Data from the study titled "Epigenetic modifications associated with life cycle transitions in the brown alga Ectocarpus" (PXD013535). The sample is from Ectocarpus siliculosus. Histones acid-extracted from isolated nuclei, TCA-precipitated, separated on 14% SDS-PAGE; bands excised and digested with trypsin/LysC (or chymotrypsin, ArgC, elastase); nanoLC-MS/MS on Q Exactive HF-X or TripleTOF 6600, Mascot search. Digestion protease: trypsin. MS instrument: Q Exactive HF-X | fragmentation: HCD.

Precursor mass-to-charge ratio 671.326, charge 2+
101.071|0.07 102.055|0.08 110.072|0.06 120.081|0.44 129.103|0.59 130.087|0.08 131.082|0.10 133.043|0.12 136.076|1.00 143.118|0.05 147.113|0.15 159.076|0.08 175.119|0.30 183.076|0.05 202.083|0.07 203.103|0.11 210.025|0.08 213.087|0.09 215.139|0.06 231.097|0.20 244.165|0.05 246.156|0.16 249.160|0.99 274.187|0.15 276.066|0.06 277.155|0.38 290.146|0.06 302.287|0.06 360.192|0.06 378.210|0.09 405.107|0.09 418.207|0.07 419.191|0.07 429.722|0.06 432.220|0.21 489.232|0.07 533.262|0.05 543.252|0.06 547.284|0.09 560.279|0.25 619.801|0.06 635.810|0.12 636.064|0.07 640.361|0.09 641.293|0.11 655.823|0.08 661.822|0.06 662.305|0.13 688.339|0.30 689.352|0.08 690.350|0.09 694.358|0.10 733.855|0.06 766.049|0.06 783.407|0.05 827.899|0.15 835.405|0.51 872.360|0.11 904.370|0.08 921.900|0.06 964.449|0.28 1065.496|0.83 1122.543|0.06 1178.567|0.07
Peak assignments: 101.071 (immonium Q) | 102.055 (immonium E) | 120.081 (immonium F) | 136.076 (immonium Y) | 175.119 (y1) | 203.103 (TE-CO internal) | 213.087 (TE-H2O internal) | 215.139 (LT internal) | 231.097 (TE internal) | 246.156 (y2) | 249.160 (a2) | 277.155 (b2) | 360.192 (b3-H2O) | 418.207 (y7²⁺) | 432.220 (y4) | 489.232 (b4-H2O) | 543.252 (y5-NH3) | 560.279 (y5) | 688.339 (y6) | 835.405 (y7) | 964.449 (y8) | 1065.496 (y9)
Proposed peptides:
  YLTEFQQGEAR, probability 99%
Elemental formula: C59H88N16O20 | Theoretical neutral mass: 1340.6361 Da | Backbone bonds with an ion: 8 of 10 | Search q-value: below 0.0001 | Organism: Ectocarpus siliculosus | Precursor neutral mass: 1340.637 Da | Order not shown by the fragments: Y1-L2, G8-E9